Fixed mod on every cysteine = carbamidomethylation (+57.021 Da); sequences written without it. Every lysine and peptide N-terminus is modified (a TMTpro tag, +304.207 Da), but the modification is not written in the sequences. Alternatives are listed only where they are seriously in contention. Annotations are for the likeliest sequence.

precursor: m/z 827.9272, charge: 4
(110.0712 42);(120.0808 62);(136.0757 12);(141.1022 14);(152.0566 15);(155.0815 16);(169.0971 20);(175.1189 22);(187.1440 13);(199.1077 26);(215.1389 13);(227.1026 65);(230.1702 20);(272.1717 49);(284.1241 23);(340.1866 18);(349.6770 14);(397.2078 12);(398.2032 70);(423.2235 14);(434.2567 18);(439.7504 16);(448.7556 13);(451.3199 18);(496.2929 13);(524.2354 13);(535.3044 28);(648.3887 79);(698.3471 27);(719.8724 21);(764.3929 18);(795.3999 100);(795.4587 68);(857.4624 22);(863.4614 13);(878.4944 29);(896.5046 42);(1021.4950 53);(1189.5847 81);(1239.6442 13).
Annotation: 175.1189 y1+, 272.1717 y2+, 698.3471 y6+, 349.6770 y6++, 795.3999 y7+, 398.2032 y7++, 1021.4950 y9+, 1189.5847 y11+, 434.2567 b1+, 535.3044 b2+, 648.3887 b3+, 795.4587 b4+, 896.5046 b5+, 1239.6442 b8+, 878.4944 b5-H2O+, 141.1022 internal-AP-CO, 155.0815 internal-GP, 169.0971 internal-AP, 187.1440 internal-TL-CO, 199.1077 internal-PE-CO, 215.1389 internal-TL, 227.1026 internal-PE, 284.1241 internal-GPE, 340.1866 internal-PEL, 397.2078 internal-LGPE, 524.2354 internal-PPAEE, 120.0808 imm(F)
Top candidate: ETLFTLDDQALGPELTAPAPEPPAEEPR, probability 90%
Chemical formula: C141[13C]7H231N33[15N]2O50
Mass error: +0.4 ppm
Explained intensity: 81%
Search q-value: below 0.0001
Protein match: Conserved oligomeric Golgi complex subunit 8 (COG8, Q96MW5)
Protein positions: 560-587
Taxon: Homo sapiens
Observed mass: 3307.680 Da

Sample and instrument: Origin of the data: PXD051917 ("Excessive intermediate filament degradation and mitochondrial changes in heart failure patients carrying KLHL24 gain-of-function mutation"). The biological source of the sample is Homo sapiens. Protein cleavage by trypsin. Precursors were fragmented using HCD; instrument: Orbitrap Exploris 480.